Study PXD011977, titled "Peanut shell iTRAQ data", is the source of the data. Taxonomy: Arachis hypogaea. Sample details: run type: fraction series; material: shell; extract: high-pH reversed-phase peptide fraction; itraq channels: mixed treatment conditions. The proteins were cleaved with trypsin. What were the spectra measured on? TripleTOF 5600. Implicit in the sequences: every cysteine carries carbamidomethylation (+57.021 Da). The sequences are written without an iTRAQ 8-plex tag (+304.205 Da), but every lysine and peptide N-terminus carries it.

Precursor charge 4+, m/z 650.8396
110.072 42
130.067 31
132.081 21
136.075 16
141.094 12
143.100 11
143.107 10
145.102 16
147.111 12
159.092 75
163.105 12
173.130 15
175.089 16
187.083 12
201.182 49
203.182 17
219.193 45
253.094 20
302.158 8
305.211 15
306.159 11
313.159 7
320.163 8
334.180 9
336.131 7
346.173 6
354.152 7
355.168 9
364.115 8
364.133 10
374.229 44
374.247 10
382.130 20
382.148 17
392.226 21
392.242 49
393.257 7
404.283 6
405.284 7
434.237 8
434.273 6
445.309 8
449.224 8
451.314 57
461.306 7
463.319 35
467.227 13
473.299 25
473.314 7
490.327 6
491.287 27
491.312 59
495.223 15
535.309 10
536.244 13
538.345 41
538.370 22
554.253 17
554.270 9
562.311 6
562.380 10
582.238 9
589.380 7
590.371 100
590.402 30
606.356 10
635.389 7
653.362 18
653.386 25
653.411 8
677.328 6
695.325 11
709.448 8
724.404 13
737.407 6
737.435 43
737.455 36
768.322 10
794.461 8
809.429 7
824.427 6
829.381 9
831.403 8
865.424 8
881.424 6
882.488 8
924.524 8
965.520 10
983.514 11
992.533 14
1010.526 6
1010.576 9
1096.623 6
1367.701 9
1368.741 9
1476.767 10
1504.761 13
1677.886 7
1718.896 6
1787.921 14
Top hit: SVVFWSIEDHITSAADSK, 99%
Mods: only the fixed ones
Monoisotopic mass: 2599.3743 Da
Bonds covered: 14 of 17
Neutral mass: 2599.329 Da
Labelled peaks: 590.37 b3 | 159.09 immonium W | 491.31 b2 | 451.31 y1 | 392.24 b1 | 110.07 immonium H | 538.35 y2 | 737.46 b4 | 463.32 a2 | 653.39 y3 | 473.30 b2-H2O | 253.09 internal DH | 305.21 intact tag | 992.53 b6-H2O | 1787.92 b13-H2O | 724.40 y4 | 1504.76 b10 | 983.51 y7 | 965.52 y7-H2O | 562.38 a3 | 1476.77 a10 | 1367.70 b9 | 1010.58 b6 | 709.45 a4 | 882.49 y6 | 1677.89 y13 | 809.43 b11++ | 1096.62 y8 | 1718.90 b12